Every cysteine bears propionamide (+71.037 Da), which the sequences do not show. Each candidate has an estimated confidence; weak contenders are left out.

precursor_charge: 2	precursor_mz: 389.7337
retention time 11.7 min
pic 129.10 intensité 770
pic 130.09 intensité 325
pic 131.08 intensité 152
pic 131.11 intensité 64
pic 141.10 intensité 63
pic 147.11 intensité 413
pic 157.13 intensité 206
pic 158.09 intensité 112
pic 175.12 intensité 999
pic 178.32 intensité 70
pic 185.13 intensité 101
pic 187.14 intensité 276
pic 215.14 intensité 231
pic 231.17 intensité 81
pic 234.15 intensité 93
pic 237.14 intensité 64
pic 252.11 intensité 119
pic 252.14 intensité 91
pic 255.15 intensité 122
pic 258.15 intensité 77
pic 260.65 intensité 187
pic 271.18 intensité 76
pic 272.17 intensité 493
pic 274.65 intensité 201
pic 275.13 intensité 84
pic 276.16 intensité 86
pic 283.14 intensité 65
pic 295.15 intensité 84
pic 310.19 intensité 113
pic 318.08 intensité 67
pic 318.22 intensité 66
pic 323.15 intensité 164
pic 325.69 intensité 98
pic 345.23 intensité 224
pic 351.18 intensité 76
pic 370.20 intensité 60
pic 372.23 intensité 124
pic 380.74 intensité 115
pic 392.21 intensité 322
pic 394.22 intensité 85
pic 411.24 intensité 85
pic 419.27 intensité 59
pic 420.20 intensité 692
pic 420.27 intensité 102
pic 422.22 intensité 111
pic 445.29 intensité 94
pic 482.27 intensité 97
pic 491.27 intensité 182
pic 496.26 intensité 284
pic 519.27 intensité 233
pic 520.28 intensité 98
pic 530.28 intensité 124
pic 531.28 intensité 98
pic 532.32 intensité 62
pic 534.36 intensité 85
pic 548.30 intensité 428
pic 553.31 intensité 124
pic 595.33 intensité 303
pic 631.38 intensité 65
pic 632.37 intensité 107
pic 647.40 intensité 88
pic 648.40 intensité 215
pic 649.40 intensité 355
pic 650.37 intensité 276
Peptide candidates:
1) KPAGGHVL (prob. 80%)
Neutral mass: 777.453 Da
Annotation:
  231.17 y2
  482.27 y5
  553.31 y6
  650.37 y7
  325.69 y7(2+)
  411.24 b5
  548.30 b6
  274.65 b6(2+)
  530.28 b6-18

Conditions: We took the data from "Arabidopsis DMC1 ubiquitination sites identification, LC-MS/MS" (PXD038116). The peptides result from digestion with trypsin. Tandem mass spectra were obtained on Orbitrap Fusion Lumos.